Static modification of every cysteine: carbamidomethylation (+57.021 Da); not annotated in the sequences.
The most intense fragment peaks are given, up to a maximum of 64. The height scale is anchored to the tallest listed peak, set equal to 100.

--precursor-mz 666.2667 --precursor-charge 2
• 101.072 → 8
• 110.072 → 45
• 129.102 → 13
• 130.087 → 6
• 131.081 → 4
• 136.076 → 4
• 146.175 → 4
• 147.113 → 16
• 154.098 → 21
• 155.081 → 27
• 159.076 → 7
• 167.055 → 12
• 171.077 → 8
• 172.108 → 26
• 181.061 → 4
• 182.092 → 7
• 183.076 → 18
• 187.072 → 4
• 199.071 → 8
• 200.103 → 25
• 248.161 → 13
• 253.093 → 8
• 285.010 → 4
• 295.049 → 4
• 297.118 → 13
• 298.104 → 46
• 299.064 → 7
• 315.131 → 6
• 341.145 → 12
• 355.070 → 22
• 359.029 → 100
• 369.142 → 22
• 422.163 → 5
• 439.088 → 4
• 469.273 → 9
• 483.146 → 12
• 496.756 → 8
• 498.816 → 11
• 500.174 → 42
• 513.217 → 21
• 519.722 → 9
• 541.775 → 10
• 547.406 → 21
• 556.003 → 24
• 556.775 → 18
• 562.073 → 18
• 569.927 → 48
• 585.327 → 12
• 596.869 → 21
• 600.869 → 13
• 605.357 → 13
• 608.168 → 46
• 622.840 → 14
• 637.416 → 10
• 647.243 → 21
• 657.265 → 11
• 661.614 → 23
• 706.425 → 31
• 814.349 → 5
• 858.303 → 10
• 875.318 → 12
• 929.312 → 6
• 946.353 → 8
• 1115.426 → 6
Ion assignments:
- 500.17: y4
- 647.24: y5
- 875.32: y7
- 946.35: y8
- 200.10: b2
- 315.13: b3
- 483.15: y4-17
- 858.30: y7-17
- 182.09: b2-18
- 183.08: b2-17
- 297.12: b3-18
- 298.10: b3-17
- 369.14: b4-17
- 814.35: b8-18
- 101.07: a1
- 172.11: a2
- 657.27: p-18^2
- 513.22: int. NNFH
- 110.07: H immonium
Proposed peptide: QADAANNFHDND
Est. probability: 99%
Competing matches: none close
Elemental formula: C53H74N18O23 | Theoretical neutral mass: 1330.5174 Da | Precursor mass error: +1.1 ppm | Cleavages seen: 6 of 11 | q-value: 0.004 | Residues whose order the peaks leave open: Q1-A2, H9-D12

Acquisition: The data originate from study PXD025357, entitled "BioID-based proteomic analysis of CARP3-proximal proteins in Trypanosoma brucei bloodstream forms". Sample from Trypanosoma brucei. Experimental condition: material: cells; time: bloodstream form. The digesting enzyme was trypsin. Mass spectrometer: Q Exactive. The peak lists were processed by MaxQuant, which moves fragments of known charge to their 1+ m/z.